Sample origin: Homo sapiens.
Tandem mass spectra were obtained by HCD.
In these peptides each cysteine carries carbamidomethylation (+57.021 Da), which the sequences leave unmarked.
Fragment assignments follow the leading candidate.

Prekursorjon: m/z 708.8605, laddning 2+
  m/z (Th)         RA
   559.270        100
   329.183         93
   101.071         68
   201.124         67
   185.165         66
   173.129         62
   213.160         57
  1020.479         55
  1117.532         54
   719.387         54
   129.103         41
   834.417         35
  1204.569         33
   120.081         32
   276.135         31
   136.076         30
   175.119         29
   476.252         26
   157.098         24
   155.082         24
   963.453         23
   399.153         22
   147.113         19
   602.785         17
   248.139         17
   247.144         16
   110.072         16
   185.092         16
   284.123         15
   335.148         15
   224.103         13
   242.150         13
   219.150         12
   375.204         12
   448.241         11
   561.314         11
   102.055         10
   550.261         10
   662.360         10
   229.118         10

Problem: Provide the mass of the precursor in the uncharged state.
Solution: 1415.706 Da, found by subtracting 1.00728 from the m/z and multiplying the difference by 2.

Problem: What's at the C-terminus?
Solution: Arginine, symbol R.

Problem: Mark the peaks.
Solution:
* 175.12 = y1+ +R
* 335.15 = y2+ +C
* 448.24 = y3+ +I
* 561.31 = y4+ +L
* 662.36 = y5+ +T
* 719.39 = y6+ +G
* 834.42 = y7+ +D
* 963.45 = y8+ +E
* 1020.48 = y9+ +G
* 1117.53 = y10+ +P
* 559.27 = y10++
* 1204.57 = y11+ +S
* 602.79 = y11++
* 213.16 = b2+ +VL
* 550.26 = y10-H2O++
* 185.17 = a2+
* 155.08 = int(PG)
* 157.10 = int(SP-CO)
* 173.13 = int(LS-CO)
* 185.09 = int(SP)
* 201.12 = int(LS)
* 284.12 = int(PGE)
* 399.15 = int(PGED)
* 102.06 = imm. E

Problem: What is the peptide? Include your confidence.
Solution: {"VLSPGEDGTLICR": 0.99}

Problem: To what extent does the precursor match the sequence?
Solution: The theoretical value, m/z 708.8612, yields a relative error of -1.0 ppm.

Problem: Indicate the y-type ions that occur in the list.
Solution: y1, y2, y3, y4, y5, y6, y7, y8, y9, y10 and y11.

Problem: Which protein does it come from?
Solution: Neuronal cell adhesion molecule (NRCAM, Q92823), residues 371 to 383.